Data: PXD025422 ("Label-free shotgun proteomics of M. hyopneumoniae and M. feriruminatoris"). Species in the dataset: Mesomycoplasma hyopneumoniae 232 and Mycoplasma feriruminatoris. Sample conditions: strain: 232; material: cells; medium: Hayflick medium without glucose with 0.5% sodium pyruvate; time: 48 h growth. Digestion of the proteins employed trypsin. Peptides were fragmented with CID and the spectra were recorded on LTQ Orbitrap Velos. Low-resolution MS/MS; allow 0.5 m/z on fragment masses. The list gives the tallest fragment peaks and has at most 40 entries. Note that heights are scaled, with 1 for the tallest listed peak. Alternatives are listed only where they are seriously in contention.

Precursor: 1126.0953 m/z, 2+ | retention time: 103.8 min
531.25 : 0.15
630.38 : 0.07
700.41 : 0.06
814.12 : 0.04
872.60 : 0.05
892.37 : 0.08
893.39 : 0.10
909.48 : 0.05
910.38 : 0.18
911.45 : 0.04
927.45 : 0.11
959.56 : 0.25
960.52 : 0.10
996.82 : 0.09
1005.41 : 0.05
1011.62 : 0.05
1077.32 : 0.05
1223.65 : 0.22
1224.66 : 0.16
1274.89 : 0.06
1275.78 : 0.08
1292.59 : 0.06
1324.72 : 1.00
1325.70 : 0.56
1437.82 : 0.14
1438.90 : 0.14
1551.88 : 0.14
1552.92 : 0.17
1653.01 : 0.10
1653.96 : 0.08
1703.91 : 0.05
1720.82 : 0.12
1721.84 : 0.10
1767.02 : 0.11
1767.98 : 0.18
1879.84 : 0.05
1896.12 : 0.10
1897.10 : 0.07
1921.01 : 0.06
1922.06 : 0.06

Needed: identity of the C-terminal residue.
Lysine, K.

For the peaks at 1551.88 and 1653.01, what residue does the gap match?
For a gap of 101.13, the match is threonine (T), with residue mass 101.05.

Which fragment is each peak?
531.25: y5
630.38: y6 +V
872.60: y8 +EL
959.56: y9 +S
1223.65: y11 +TY
1324.72: y12 +T
1437.82: y13 +I
1551.88: y14 +N
1653.01: y15 +T
1767.02: y16 +N
1896.12: y17 +E
700.41: b6
927.45: b8 +NI
1292.59: b11 +TTY
1720.82: b15
1921.01: b17 +SL
909.48: b8-H2O
910.38: b8-NH3
1011.62: b9-NH3
1703.91: b15-NH3
911.45: b8-NH3 M+1
960.52: y9 M+1
1224.66: y11 M+1
1325.70: y12 M+1
1438.90: y13 M+1
1552.92: y14 M+1
1653.96: y15 M+1
1721.84: b15 M+1
1897.10: y17 M+1
1922.06: b17 M+1

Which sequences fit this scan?
NQLENTNITTYSELVSLAIK, 0.99

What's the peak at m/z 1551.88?
m/z 1551.88 is assigned as y14, that is, the last 14 residues (NITTYSELVSLAIK), charge 1+.